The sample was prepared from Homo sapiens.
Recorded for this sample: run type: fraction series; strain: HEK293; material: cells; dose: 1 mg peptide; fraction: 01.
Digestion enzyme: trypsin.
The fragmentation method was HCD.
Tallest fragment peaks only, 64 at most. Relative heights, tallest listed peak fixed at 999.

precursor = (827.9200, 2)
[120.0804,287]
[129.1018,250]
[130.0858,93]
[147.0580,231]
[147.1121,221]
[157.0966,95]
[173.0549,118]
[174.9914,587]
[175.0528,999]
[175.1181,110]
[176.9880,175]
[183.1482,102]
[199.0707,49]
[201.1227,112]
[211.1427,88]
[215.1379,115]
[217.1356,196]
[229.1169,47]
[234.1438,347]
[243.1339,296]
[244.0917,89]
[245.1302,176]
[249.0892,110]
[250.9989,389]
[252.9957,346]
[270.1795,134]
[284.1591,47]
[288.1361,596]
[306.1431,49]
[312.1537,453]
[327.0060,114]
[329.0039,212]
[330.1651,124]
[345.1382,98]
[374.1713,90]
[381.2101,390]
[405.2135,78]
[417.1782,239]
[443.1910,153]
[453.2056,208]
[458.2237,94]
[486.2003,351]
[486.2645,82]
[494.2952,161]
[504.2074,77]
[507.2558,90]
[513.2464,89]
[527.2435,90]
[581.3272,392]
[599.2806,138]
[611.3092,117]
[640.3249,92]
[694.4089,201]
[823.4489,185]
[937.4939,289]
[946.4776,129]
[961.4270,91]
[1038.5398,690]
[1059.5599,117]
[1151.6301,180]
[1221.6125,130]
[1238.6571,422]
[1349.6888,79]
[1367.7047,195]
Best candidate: [Carbamyl]-MLESITNELSLFSK (near certain)
Calculated mass: 1653.8284 Da; Precursor error: -1.8 ppm; From protein: Enhancer of mRNA-decapping protein 3 (EDC3, Q96F86); Species: Homo sapiens; Residues the ladder does not order: none
Assignments:
y1: 147.1121
y2: 234.1438
y3: 381.2101
y4: 494.2952
y5: 581.3272
y6: 694.4089
y7: 823.4489
y8: 937.4939
y9: 1038.5398
y10: 1151.6301
y11: 1238.6571
y12: 1367.7047
b1: 175.0528
b2: 288.1361
b3: 417.1782
b4: 504.2074
b8: 961.4270
y1-H2O: 129.1018
y1-NH3: 130.0858
y12-H2O: 1349.6888
b4-H2O: 486.2003
b5-H2O: 599.2806
a1: 147.0580
int SI: 201.1227
int IT: 215.1379
int LE: 243.1339
int NE: 244.0917
int LES-H2O: 312.1537
int LES: 330.1651
int TNE: 345.1382
int ITNE: 458.2237
immonium F: 120.0804